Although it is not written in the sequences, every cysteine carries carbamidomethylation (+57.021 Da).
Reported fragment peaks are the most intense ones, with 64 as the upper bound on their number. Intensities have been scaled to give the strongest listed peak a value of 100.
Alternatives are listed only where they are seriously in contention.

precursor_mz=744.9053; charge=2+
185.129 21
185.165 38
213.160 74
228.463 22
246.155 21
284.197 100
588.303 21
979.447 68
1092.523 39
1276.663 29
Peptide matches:
1. LVALLDEFAAAEAR [90%]
Mods: none; Calculated monoisotopic mass: 1487.7984 Da; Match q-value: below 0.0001; Organism: Caulobacter vibrioides; Neutral mass: 1487.796 Da; Residues whose order the peaks leave open: L1-V2, D6-F8, A9-E12, A13-R14
Assignments:
  246.155 y2+
  588.303 y6+
  979.447 y9+
  1092.523 y10+
  1276.663 y12+
  213.160 b2+
  284.197 b3+
  185.165 a2+
  185.129 internal AL

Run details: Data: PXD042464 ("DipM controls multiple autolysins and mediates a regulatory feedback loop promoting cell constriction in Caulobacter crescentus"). Sample: Caulobacter vibrioides. Digest: trypsin. Instrument: Q Exactive Plus (fragmentation by HCD).